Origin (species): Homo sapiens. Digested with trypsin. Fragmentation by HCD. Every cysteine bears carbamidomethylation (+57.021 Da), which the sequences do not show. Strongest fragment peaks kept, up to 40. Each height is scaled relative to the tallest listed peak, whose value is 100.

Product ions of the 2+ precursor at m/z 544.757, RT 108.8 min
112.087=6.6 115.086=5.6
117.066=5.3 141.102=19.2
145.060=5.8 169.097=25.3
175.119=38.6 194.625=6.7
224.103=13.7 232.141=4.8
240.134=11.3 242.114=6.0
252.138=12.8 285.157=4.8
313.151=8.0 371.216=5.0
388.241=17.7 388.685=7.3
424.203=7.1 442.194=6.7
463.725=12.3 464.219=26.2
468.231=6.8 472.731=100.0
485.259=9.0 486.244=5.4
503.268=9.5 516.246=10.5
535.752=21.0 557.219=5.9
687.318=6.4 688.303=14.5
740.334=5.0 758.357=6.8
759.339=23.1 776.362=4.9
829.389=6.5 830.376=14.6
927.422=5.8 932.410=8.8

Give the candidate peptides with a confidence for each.
GSPAASDDGRR [99%]

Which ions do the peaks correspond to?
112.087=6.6[immonium R-NH3] 115.086=5.6[unknown]
117.066=5.3[a2] 141.102=19.2[int PA-CO]
145.060=5.8[b2] 169.097=25.3[int PA]
175.119=38.6[y1] 194.625=6.7[unknown]
224.103=13.7[b3-H2O] 232.141=4.8[unknown]
240.134=11.3[int PAA] 242.114=6.0[b3]
252.138=12.8[unknown] 285.157=4.8[a4]
313.151=8.0[b4] 371.216=5.0[y3-NH3]
388.241=17.7[y3] 388.685=7.3[y7²⁺]
424.203=7.1[y8²⁺] 442.194=6.7[int PAASD]
463.725=12.3[y9-H2O²⁺] 464.219=26.2[y9-NH3²⁺]
468.231=6.8[unknown] 472.731=100.0[y9²⁺]
485.259=9.0[y4-H2O] 486.244=5.4[y4-NH3]
503.268=9.5[y4] 516.246=10.5[y10²⁺]
535.752=21.0[precursor-H2O²⁺] 557.219=5.9[int PAASDD]
687.318=6.4[y6-H2O] 688.303=14.5[y6-NH3]
740.334=5.0[unknown] 758.357=6.8[y7-H2O]
759.339=23.1[y7-NH3] 776.362=4.9[y7]
829.389=6.5[y8-H2O] 830.376=14.6[y8-NH3]
927.422=5.8[y9-NH3] 932.410=8.8[unknown]

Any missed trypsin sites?
1, on the C-terminal side of R10.

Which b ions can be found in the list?
b2, b3 and b4.

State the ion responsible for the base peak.
The ion observed at m/z 472.731 is y9²⁺. It represents the last 9 residues (PAASDDGRR), charge 2+.

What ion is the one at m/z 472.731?
The ion y9²⁺ gives the peak at m/z 472.731; it corresponds to the last 9 residues (PAASDDGRR), charge 2+.